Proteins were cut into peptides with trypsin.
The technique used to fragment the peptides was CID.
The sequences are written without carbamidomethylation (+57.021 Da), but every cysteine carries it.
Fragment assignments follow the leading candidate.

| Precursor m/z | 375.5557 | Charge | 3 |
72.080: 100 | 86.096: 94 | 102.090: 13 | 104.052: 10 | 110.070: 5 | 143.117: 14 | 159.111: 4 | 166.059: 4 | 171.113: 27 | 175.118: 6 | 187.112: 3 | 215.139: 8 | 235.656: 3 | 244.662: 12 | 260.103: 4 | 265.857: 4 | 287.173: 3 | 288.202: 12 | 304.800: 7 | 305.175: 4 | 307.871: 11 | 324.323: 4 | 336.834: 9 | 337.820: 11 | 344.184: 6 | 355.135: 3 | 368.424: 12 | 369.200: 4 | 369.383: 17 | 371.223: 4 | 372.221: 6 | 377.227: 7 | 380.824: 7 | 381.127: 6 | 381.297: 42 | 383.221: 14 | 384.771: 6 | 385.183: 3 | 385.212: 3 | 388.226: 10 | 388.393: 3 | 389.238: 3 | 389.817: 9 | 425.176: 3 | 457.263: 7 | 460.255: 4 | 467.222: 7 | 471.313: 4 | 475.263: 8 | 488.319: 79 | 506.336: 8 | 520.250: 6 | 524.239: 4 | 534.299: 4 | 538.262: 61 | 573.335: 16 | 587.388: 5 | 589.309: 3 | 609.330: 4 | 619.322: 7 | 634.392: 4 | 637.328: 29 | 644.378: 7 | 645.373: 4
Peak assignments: y1 at 175.118 | y2 at 288.202 | y4 at 488.319 | y4 2+ at 244.662 | y5 at 587.388 | b4 at 467.222 | b5 at 538.262 | b6 at 637.328 | y4-H2O 2+ at 235.656 | b5-H2O at 520.250 | b6-H2O at 619.322 | a6 at 609.330 | internal AV-CO at 143.117 | internal AV at 171.113 | internal HTDA at 425.176 | V immonium at 72.080 | L/I immonium at 86.096 | H immonium at 110.070
Proposed peptides:
* IHTDAVLSLR (prob. 0.75)
* none of these (prob. 0.25)
Measured neutral mass: 1123.645 Da